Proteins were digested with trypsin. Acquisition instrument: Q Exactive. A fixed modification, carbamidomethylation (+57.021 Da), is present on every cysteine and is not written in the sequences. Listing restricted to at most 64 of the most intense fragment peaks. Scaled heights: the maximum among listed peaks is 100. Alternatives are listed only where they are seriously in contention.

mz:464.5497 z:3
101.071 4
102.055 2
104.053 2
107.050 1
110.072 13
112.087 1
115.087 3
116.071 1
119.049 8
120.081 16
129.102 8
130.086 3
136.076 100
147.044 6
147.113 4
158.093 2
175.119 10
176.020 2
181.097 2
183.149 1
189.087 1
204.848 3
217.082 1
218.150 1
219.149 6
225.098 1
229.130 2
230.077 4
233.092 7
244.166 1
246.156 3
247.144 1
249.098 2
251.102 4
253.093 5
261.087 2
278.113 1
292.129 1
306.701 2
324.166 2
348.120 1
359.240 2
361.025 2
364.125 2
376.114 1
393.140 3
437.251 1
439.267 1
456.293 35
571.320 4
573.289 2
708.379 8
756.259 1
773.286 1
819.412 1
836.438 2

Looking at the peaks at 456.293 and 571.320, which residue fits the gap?
The spacing of 115.027 matches aspartate (D), whose residue mass is 115.027.

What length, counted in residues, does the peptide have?
Residues: 11.

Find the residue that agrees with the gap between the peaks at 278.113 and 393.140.
Spacing 115.027 -> aspartate (D), residue mass 115.027.

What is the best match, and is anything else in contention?
  YNDYQHDPLAR - 99%

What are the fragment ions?
136.076  immonium Y
456.293  y4
110.072  immonium H
175.119  y1
708.379  y6
253.093  int(HD)
571.320  y5
230.077  int(ND)
101.071  immonium Q
246.156  y2
393.140  b3
261.087  b2-NH3
836.438  y7
158.093  y1-NH3
359.240  y3
229.130  y2-NH3
439.267  y4-NH3
292.129  int(YQ)
278.113  b2
225.098  int(HD-CO)
112.087  immonium R-NH3
376.114  b3-NH3
819.412  y7-NH3